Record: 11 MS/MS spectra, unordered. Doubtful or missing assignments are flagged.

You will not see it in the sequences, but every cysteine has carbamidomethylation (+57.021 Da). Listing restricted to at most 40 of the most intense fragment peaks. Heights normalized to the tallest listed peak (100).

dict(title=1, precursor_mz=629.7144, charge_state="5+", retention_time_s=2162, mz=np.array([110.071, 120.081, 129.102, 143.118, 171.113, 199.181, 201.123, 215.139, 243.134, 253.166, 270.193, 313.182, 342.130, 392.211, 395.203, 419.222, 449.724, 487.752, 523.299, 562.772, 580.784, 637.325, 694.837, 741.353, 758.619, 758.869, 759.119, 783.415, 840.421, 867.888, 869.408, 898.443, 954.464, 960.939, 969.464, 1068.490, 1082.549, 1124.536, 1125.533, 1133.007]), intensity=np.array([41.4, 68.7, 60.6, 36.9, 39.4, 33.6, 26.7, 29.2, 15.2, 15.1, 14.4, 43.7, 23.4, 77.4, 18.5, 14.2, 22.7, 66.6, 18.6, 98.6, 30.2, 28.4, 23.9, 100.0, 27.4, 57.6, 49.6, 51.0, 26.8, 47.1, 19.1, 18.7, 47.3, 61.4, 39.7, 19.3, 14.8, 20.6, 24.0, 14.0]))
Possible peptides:
  IGLAEEIRHM(+15.99)FHVAWVDPEDPYKGYR (prob. 0.90)
Formula: C144H210N38O40S; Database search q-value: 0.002; Protein's organism: Homo sapiens; Order not fixed by the main ion series: I1-G2, L3-D17, P18-E19, P21-Y22, G24-R26
Annotation: 562.772 is y9++; 392.211 is y6++; 120.081 is immonium F; 783.415 is y6; 110.071 is immonium H; 171.113 is b2; 143.118 is a2; 1125.533 is y9 13C; 342.130 is internal-DPE; 449.724 is y7++; 1124.536 is y9; 898.443 is y7; 523.299 is y4; 395.203 is y3

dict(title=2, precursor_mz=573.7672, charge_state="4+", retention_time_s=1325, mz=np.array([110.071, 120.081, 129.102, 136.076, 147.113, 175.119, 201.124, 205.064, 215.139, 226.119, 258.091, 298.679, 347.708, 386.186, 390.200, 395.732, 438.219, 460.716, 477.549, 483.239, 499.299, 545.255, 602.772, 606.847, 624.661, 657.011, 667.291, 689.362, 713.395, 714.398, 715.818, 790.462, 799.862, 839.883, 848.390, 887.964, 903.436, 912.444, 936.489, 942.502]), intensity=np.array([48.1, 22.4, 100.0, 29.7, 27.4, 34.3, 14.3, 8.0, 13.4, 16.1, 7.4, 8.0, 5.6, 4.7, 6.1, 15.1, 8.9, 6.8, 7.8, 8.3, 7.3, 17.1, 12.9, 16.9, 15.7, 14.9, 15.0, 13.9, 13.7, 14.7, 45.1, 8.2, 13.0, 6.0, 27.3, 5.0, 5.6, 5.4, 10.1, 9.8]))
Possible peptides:
  GGPPCKPPAPEDEDEAWRQR (prob. 0.90)
Formula: C97H146N30O33S; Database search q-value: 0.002; Protein's organism: Homo sapiens; Order not fixed by the main ion series: G1-C5, P8-A9, E13-Q19
Annotation: 715.818 is y11++; 175.119 is y1; 848.390 is y14++; 545.255 is y8++; 667.291 is y10++; 799.862 is y13++; 602.772 is y9++; 483.239 is internal-PPCK; 477.549 is y11+++; 839.883 is y14-NH3++; 903.436 is y15-H2O++; 912.444 is y15++; 386.186 is internal-PCK

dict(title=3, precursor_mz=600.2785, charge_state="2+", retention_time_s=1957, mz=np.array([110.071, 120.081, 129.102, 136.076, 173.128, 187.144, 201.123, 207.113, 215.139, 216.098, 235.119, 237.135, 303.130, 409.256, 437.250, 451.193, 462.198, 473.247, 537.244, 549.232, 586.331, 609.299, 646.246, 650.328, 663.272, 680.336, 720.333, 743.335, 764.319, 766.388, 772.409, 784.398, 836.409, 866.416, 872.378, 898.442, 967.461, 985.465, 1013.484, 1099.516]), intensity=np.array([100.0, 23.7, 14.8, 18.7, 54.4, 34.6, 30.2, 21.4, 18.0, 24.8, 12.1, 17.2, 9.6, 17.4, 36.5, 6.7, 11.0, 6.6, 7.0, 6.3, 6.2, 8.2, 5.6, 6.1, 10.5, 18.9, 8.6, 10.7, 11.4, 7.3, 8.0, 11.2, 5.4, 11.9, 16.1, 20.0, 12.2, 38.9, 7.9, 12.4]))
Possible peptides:
  SFEWLSQM(+15.99)R (prob. 0.90)
Formula: C53H78N14O16S; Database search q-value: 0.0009; Protein's organism: Homo sapiens; Order not fixed by the main ion series: S1-E3, S6-R9
Annotation: 120.081 is immonium F; 207.113 is a2; 772.409 is y6-CH4SO; 537.244 is y4; 473.247 is y4-CH4SO; 586.331 is y5-CH4SO; 650.328 is y5; 836.409 is y6

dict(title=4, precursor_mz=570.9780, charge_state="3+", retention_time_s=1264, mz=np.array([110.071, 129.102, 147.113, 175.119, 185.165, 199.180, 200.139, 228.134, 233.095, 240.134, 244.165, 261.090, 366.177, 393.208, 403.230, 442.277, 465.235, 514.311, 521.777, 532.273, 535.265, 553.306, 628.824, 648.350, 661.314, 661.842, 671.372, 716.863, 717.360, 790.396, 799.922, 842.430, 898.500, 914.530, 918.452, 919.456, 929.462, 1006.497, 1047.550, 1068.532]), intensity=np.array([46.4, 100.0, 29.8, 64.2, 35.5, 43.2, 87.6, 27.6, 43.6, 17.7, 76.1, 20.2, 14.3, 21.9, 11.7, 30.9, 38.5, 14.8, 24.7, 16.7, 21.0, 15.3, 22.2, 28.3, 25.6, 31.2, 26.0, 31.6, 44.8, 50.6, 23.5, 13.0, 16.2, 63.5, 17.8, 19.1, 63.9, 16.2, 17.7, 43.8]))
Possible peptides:
  ILEVHIDKGMKDGQK (prob. 0.60)
Annotation: 129.102 is y1-H2O; 110.071 is immonium H; 199.180 is a2; 147.113 is y1; 628.824 is y11++; 1006.497 is y9

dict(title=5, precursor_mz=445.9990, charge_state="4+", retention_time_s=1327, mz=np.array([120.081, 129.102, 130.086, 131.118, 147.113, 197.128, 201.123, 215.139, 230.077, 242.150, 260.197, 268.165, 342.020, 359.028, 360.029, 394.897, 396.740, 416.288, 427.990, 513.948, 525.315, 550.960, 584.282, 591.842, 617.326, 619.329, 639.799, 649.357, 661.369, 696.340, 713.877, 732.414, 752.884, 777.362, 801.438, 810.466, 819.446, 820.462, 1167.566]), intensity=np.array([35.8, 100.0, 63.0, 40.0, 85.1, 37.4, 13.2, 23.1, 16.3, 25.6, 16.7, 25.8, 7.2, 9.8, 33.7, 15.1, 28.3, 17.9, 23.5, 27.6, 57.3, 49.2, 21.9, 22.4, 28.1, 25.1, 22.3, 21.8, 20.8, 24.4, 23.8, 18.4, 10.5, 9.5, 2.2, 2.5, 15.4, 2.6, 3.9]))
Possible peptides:
  LQLEDKREHCVLLK (prob. 0.90)
Formula: C77H133N23O23S; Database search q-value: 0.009; Protein's organism: Homo sapiens; Order not fixed by the main ion series: L1-Q2, K6-L12
Annotation: 129.102 is y1-H2O; 147.113 is y1; 130.086 is y1-NH3; 513.948 is y12+++; 242.150 is b2; 696.340 is b11-NH3++; 713.877 is y11++; 591.842 is y9++; 649.357 is y10++; 260.197 is y2; 394.897 is y9+++; 752.884 is b12-NH3++

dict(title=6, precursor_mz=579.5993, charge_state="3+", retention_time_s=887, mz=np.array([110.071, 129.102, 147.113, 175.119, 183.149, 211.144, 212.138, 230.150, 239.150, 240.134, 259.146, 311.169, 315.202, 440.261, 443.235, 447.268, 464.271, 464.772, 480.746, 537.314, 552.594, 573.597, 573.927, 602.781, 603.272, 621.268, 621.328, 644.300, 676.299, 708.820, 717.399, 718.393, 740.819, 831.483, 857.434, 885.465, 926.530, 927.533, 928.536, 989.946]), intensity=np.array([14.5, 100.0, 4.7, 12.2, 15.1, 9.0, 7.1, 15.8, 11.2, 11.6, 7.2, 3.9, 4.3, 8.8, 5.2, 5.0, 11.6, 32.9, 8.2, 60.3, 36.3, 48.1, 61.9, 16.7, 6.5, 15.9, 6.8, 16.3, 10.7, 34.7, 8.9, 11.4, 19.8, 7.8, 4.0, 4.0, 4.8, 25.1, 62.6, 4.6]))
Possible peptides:
  QKEM(+15.99)DEAATAEERGR (prob. 0.90)
Formula: C67H113N23O29S; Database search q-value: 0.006; Protein's organism: Homo sapiens; Order not fixed by the main ion series: Q1-K2, D5-E6, A7-E11, E12-G14
Annotation: 573.927 is precursor-NH3+++; 573.597 is precursor-H2O+++; 708.820 is y13-CH4SO++; 740.819 is y13++; 602.781 is y11++; 644.300 is y12-CH4SO++; 175.119 is y1; 240.134 is b2-NH3; 239.150 is b2-H2O; 676.299 is y12++; 480.746 is y9++; 259.146 is y4++

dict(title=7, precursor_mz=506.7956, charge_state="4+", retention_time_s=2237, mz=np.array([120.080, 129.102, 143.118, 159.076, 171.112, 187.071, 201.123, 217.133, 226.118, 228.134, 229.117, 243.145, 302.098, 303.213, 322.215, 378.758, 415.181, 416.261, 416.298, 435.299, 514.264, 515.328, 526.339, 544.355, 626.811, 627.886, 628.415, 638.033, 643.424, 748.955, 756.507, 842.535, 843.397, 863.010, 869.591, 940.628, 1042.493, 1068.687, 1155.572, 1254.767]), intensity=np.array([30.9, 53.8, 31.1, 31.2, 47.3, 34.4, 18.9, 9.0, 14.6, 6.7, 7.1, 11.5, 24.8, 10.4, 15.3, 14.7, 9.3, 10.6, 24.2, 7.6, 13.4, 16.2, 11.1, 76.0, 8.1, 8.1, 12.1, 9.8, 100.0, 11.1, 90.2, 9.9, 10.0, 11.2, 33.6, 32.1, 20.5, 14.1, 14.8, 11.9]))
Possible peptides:
  LGEDLNKWQALLVQIRK (prob. 0.99)
Formula: C92H154N26O25; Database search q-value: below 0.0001; Protein's organism: Homo sapiens; Order not fixed by the main ion series: L1-G2, N6-K7, R16-K17
Annotation: 643.424 is y5; 756.507 is y6; 544.355 is y4; 129.102 is y1-H2O; 171.112 is b2; 187.071 is internal-GE; 869.591 is y7; 940.628 is y8; 159.076 is internal-GE-CO; 143.118 is a2; 302.098 is internal-GED; 416.298 is y3; 201.123 is internal-DL-CO; 322.215 is y5++; 1155.572 is b10; 378.758 is y6++; 1068.687 is y9; 1254.767 is y10; 243.145 is internal-NK; 863.010 is y14++; 748.955 is y12++; 526.339 is y9-NH3++; 303.213 is y2; 415.181 is b4; 627.886 is y10++; 435.299 is y7++; 229.117 is internal-DL; 228.134 is internal-LN

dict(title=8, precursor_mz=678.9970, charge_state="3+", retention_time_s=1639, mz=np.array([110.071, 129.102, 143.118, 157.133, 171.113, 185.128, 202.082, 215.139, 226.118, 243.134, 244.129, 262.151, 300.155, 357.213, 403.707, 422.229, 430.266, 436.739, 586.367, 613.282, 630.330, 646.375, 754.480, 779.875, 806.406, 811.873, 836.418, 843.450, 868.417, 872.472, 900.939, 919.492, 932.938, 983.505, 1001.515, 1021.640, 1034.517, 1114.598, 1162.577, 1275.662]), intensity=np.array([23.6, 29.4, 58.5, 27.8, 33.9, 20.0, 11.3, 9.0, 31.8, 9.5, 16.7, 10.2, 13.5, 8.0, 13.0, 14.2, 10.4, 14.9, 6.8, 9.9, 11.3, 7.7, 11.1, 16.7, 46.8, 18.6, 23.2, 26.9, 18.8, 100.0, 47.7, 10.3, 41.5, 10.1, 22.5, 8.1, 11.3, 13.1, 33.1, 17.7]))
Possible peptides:
  AVELM(+15.99)DRTEMPCQALVR (prob. 0.45)
  AVELMDRTEM(+15.99)PCQALVR (prob. 0.45)
Localization is not certain.
Protein's organism: Homo sapiens
Annotation, taking the likeliest candidate: 143.118 is a2; 900.939 is y15-CH4SO++; 932.938 is y15++; 171.113 is b2; 843.450 is y7; 836.418 is y14-CH4SO++; 868.417 is y14++; 811.873 is y13++; 779.875 is y13-CH4SO++; 422.229 is y7++; 300.155 is b3; 586.367 is y5

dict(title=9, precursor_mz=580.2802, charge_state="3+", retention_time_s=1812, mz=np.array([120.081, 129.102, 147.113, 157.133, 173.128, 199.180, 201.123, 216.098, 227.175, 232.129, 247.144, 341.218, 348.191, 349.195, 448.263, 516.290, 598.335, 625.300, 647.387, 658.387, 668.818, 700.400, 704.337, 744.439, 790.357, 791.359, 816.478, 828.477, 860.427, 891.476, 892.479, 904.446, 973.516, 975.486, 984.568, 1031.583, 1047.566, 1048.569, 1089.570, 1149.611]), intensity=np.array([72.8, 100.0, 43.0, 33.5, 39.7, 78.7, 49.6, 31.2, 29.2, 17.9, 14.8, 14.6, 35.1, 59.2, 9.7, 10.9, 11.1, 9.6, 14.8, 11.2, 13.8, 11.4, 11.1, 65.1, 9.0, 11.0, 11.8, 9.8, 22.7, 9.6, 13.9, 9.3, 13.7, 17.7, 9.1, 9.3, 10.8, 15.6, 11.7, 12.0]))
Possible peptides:
  MSLASCGTDWDIVRK (prob. 0.90)
Formula: C73H119N21O24S2; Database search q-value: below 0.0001; Protein's organism: Homo sapiens; Order not fixed by the main ion series: M1-L3, G7-D9, W10-R14
Annotation: 129.102 is y1-H2O; 147.113 is y1; 668.818 is y11++; 816.478 is y6; 1089.570 is y9; 704.337 is y12++; 625.300 is y10++

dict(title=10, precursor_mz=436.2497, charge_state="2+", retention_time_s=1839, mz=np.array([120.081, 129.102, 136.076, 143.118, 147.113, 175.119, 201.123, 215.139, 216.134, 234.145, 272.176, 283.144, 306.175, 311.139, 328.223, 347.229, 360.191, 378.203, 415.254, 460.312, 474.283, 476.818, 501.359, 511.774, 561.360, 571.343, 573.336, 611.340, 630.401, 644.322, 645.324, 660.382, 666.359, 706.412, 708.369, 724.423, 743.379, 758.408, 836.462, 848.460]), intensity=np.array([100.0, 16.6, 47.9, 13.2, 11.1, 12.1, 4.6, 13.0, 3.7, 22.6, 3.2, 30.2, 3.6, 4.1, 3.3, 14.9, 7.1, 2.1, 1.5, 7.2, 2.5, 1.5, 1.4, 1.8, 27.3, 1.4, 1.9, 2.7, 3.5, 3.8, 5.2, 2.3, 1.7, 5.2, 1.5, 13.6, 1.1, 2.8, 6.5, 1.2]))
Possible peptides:
  FYTLLSK (prob. 0.99)
Formula: C43H66N8O11; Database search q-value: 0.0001; Protein's organism: Homo sapiens; Order not fixed by the main ion series: none
Annotation: 120.081 is immonium F; 136.076 is immonium Y; 283.144 is a2; 561.360 is y5; 234.145 is y2; 129.102 is y1-H2O; 347.229 is y3; 724.423 is y6; 215.139 is internal-TL; 147.113 is y1; 460.312 is y4; 360.191 is internal-YTL-H2O; 706.412 is y6-H2O; 201.123 is internal-LS; 311.139 is b2; 216.134 is y2-H2O; 328.223 is internal-TLL; 272.176 is y5-H2O++; 378.203 is internal-YTL; 415.254 is internal-TLLS

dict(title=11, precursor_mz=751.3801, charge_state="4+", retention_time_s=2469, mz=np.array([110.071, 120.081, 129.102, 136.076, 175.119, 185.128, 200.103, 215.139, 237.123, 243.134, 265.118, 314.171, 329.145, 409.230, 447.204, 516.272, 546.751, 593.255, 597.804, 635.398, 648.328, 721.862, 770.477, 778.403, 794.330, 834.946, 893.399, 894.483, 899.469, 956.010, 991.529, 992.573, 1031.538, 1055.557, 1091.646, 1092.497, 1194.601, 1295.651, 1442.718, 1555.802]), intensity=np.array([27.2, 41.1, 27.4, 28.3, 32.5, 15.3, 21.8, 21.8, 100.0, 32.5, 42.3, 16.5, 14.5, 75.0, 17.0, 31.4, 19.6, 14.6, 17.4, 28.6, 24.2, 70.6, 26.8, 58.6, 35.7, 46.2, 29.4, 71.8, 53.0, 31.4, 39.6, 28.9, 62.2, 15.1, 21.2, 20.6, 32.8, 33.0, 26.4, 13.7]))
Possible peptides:
  TYAQESNVQALEILFTYHGSDLLPHR (prob. 0.99)
Formula: C135H204N36O42; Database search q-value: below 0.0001; Protein's organism: Homo sapiens; Order not fixed by the main ion series: T1-Y2, A3-E5, S6-N7, G19-D21, P24-H25
Annotation: 237.123 is a2; 409.230 is y3; 894.483 is y8; 721.862 is y12++; 1031.538 is y9; 778.403 is y13++; 899.469 is y15++; 834.946 is y14++; 265.118 is b2; 120.081 is immonium F; 991.529 is y17++; 794.330 is b7; 1295.651 is y11; 1194.601 is y10; 243.134 is internal-LE; 175.119 is y1; 956.010 is y16++; 516.272 is y9++; 893.399 is b8; 635.398 is y5; 136.076 is immonium Y; 110.071 is immonium H; 1442.718 is y12; 648.328 is y11++; 215.139 is internal-LE-CO; 200.103 is internal-AQ; 1092.497 is b10; 597.804 is y10++; 314.171 is internal-ALE; 185.128 is internal-AL; 1055.557 is y18++; 593.255 is b5; 329.145 is internal-AQE; 1555.802 is y13

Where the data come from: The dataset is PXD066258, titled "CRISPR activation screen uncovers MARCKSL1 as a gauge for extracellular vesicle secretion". This sample is of Homo sapiens origin. For digestion, trypsin was used. These are HCD spectra.